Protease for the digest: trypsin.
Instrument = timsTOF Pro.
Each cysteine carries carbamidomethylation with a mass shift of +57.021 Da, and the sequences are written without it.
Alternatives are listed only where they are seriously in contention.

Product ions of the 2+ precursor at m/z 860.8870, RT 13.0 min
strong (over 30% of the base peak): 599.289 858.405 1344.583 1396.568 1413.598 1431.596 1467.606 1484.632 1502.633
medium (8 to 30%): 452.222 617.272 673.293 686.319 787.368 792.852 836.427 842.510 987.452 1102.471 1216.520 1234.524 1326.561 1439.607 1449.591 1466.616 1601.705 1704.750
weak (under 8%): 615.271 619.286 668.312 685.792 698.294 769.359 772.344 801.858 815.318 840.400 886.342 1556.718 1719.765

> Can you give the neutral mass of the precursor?
From (m/z − 1.00728) × 2 we get 1719.759 Da.

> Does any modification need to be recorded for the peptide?
No modifications to list.

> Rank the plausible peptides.
HSQVFSTAEDNQSAVT 99%

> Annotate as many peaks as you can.
452.222 → b4
599.289 → b5
686.319 → b6
787.368 → b7
858.405 → b8
987.452 → b9
1102.471 → b10
1216.520 → b11
1344.583 → b12
1431.596 → b13
1502.633 → b14
1601.705 → b15
668.312 → b6-H2O
769.359 → b7-H2O
840.400 → b8-H2O
1326.561 → b12-H2O
1413.598 → b13-H2O
1484.632 → b14-H2O
792.852 → b15-NH3^2

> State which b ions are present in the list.
b4, b5, b6, b7, b8, b9, b10, b11, b12, b13, b14 and b15.

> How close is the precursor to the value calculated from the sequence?
The calculated m/z equals 860.8923; accordingly, the error equals -6.1 ppm.

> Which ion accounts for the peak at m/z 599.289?
Ion b5 is the peak at m/z 599.289: the first 5 residues (HSQVF), charge 1+.

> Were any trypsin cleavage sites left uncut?
The peptide contains none.